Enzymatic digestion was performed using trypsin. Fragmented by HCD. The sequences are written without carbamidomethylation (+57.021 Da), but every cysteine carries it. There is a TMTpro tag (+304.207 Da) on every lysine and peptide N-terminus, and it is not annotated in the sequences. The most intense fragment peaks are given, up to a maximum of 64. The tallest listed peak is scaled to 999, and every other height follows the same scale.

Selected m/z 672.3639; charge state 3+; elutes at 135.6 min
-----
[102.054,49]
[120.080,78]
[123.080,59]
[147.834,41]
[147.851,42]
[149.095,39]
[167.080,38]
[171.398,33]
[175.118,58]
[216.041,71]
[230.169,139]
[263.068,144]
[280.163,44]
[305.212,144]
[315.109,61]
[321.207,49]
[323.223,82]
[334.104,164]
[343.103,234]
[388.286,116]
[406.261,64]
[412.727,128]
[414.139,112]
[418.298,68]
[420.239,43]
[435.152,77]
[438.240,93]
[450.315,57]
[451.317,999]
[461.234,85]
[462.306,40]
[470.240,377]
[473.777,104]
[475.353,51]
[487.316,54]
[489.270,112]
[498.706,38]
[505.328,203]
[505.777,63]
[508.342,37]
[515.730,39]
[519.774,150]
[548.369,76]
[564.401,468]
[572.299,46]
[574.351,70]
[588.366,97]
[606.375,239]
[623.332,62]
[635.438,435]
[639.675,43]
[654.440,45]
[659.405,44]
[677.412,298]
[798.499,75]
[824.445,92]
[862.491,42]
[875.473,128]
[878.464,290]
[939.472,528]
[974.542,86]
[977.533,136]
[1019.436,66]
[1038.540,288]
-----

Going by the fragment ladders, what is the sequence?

The neutral mass calculated from the precursor m/z 672.3639 and charge 3+ is 2014.070 Da.

For the y series, read from the C-terminus and start from water plus a proton (19.018):
y1 451.317: +432.299 = K(+304.21)
y2 564.401: +113.084 = L/I
y3 635.438: +71.037 = A
y4 878.464: +243.026 = Y(+79.97)
y5 977.533: +99.069 = V
Interval from the last y ion to the full peptide (MH+): 1037.54 = an unread stretch

The b ions, taken from the N-terminus, build up from a proton (1.007):
b1 406.261: +405.254 = T with the terminal +304.21
b2 505.328: +99.067 = V
b3 606.375: +101.047 = T
b4 677.412: +71.037 = A
b5 824.445: +147.033 = M(+15.99)
b6 939.472: +115.027 = D
b7 1038.540: +99.068 = V

It matches TVTAM[+15.9949]DVVY[+79.9663]ALK, which is 2014.071 Da by calculation. Telling L from I takes more than these masses.

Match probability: 99%
Matched peaks: y1 451.317; y2 564.401; y3 635.438; y4 878.464; y5 977.533; y5++ 489.270; b1 406.261; b2 505.328; b3 606.375; b4 677.412; b5 824.445; b6 939.472; b7 1038.540; b2-H2O 487.316; b3-H2O 588.366; b4-H2O 659.405; b6-CH4SO 875.473; b7-CH4SO 974.542; M[+15.9949]D internal 263.068; VY[+79.9663]-CO internal 315.109; AM[+15.9949]D internal 334.104; VY[+79.9663] internal 343.103; VY[+79.9663]A internal 414.139; TAM[+15.9949]D internal 435.152; Imm-Y(ph) 216.041; tag ion 305.212